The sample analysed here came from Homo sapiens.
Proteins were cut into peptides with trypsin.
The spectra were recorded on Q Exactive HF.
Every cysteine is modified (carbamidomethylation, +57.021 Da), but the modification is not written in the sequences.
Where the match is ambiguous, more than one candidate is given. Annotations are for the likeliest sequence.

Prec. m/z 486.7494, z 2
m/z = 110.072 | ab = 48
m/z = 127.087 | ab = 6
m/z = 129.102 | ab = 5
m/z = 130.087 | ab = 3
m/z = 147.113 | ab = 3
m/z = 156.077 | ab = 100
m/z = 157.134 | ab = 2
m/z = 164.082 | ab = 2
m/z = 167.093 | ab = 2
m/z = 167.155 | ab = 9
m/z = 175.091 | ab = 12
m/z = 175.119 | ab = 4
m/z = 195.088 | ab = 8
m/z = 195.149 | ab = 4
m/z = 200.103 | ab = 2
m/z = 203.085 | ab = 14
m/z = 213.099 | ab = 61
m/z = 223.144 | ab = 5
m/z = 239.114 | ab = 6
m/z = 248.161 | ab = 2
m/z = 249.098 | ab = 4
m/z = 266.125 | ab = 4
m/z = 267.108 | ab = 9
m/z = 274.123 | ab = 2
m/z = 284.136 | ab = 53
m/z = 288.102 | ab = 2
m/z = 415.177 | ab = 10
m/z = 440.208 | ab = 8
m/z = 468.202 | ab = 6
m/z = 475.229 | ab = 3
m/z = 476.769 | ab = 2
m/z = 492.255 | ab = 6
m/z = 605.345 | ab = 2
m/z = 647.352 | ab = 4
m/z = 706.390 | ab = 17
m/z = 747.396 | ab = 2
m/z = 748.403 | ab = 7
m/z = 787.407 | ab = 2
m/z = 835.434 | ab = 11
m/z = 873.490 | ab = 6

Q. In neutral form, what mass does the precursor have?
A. Subtract 1.00728 from the m/z and multiply the result by 2: 971.484 Da.

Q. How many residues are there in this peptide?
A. Number of residues: 8.

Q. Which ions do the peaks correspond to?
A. 175.119 [y1] | 492.255 [y4] | 605.345 [y5] | 706.390 [y6] | 835.434 [y7] | 267.108 [b2] | 475.229 [y4-NH3] | 249.098 [b2-H2O] | 239.114 [a2] | 110.072 [Imm-H]

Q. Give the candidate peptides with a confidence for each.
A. HETLPYGR, probability 0.99

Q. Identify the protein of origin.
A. Ectonucleotide pyrophosphatase/phosphodiesterase family member 1 (ENPP1, P22413), residues 654 to 661.

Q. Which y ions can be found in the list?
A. y1, y4, y5, y6 and y7.

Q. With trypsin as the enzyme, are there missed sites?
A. No.